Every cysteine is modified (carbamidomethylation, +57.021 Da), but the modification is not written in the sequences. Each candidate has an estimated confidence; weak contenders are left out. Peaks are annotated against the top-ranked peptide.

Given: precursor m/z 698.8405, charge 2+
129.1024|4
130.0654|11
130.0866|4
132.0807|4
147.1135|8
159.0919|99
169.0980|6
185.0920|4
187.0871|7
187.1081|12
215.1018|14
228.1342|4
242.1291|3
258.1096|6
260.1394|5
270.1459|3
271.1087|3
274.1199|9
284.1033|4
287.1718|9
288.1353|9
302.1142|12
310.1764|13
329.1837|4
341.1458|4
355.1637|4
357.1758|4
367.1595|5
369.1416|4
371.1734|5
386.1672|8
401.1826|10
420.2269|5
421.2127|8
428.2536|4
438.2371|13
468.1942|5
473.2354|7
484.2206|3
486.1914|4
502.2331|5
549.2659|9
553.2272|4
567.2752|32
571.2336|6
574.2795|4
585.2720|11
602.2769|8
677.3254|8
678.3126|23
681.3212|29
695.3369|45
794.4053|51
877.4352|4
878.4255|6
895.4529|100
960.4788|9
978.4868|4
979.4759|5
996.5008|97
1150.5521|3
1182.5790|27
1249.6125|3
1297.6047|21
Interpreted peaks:
895.4529,y7
159.0919,imm W
996.5008,y8
794.4053,y6
695.3369,y5
567.2752,y4
1182.5790,y9
678.3126,y5-NH3
1297.6047,y10
215.1018,b2
310.1764,y2
438.2371,y3
187.1081,a2
302.1142,DW internal
585.2720,b5-H2O
401.1826,b3
274.1199,DW-CO internal
549.2659,y4-H2O
288.1353,WT internal
421.2127,y3-NH3
677.3254,y5-H2O
147.1135,y1
386.1672,QEQ internal
258.1096,QE internal
878.4255,y7-NH3
420.2269,y3-H2O
979.4759,y8-NH3
502.2331,b4
260.1394,WT-CO internal
129.1024,y1-H2O
357.1758,VQE internal
877.4352,y7-H2O
228.1342,VQ internal
978.4868,y8-H2O
130.0866,y1-NH3
329.1837,TVQ internal
484.2206,b4-H2O
Best match: VDWTTVQEQYK
How sure: 0.99
Modified residues: none | Precursor error: -0.4 ppm | From protein: Cell division cycle and apoptosis regulator protein 1-like (LOC113500549, A0A7E5W9M1) | Location: 476-486 | Species: Trichoplusia ni | Observed mass: 1395.666 Da

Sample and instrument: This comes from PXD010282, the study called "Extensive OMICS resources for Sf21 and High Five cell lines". Species listed for the study: Spodoptera frugiperda and Trichoplusia ni. Sample conditions: strain: High Five; material: cells; extract: tryptic peptides, high pH reversed-phase prefractionated; method: MaxQuant Andromeda peak list, HCD FTMS. Digestion of the proteins employed trypsin. Charge deconvolution was applied to those fragments whose charge was readable.